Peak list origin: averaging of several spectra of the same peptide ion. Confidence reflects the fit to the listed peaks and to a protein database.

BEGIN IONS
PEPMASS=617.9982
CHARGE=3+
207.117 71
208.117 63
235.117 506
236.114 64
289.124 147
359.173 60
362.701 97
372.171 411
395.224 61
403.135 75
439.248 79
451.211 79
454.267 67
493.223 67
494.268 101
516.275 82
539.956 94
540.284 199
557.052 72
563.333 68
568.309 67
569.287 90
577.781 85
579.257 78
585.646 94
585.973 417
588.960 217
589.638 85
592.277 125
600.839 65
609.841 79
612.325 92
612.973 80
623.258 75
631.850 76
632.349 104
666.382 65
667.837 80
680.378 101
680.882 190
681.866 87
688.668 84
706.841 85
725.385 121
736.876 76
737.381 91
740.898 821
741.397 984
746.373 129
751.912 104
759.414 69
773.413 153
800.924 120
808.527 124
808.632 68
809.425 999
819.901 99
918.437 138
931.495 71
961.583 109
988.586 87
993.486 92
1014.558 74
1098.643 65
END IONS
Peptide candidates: {"PHHPVRPIPSQLWC[+57.0215]K": "99%"}
Chemical formula: C85H130N26O19S; Matched intensity: 54%; Cleavages seen: 8 of 14
Fragment assignments:
* 493.22 = y3
* 918.44 = y7
* 516.28 = y8++
* 740.90 = y12++
* 494.27 = y12+++
* 809.43 = y13++
* 539.96 = y13+++
* 585.65 = y14+++
* 235.12 = b2
* 372.17 = b3
* 362.70 = b6++
* 680.38 = b12++
* 773.41 = b13++
* 359.17 = y5-NH3++
* 800.92 = y13-NH3++
* 451.21 = b4-H2O
* 1014.56 = b9-NH3
* 207.12 = a2
* 612.33 = prec-NH3+++
* 395.22 = internal-PIPS
* 741.40 = y12++ M+1

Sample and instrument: Taxonomy: Zea mays. Fragment ions were generated by CID.